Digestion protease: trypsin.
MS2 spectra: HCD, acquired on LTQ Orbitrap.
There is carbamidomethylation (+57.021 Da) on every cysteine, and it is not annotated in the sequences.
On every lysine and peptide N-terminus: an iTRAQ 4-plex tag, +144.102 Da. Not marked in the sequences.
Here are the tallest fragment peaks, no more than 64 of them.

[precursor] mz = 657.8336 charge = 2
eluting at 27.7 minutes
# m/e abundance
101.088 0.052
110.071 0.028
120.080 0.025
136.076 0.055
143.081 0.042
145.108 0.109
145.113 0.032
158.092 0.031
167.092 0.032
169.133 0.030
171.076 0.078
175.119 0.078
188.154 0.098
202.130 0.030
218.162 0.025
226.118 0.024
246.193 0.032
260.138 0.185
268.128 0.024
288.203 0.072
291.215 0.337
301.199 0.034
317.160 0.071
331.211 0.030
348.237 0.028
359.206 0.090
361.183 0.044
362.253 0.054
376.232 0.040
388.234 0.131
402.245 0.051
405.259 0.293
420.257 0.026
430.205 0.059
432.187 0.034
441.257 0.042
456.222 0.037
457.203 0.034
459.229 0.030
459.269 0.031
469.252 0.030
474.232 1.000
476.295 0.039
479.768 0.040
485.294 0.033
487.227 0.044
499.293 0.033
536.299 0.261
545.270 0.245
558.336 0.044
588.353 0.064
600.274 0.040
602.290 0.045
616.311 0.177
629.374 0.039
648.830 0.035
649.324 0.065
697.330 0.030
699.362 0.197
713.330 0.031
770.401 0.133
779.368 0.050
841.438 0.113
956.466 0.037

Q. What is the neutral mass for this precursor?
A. The expression (m/z − 1.00728) × 2 evaluates to 1313.653 Da.

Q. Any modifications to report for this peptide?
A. Nope.

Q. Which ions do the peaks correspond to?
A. Imm-Y at 136.076 | internal-AA at 143.081 | tag ion at 145.108 | b1 at 260.138 | y1 at 291.215 | a2 at 331.211 | b2 at 359.206 | y2-NH3 at 388.234 | y2 at 405.259 | b3-H2O at 456.222 | b3 at 474.232 | y3 at 536.299 | b4 at 545.270 | b5 at 616.311 | p-H2O++ at 648.830 | p-NH3++ at 649.324 | y4 at 699.362 | y5 at 770.401 | b6 at 779.368 | y6 at 841.438 | y7 at 956.466

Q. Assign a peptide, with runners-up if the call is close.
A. DVDAAYMNK (prob. 99%)

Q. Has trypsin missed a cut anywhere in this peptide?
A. None present.

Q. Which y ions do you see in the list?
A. y1, y2, y3, y4, y5, y6 and y7.

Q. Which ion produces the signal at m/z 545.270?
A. At m/z 545.270: b4, corresponding to the first 4 residues (DVDA), charge 1+.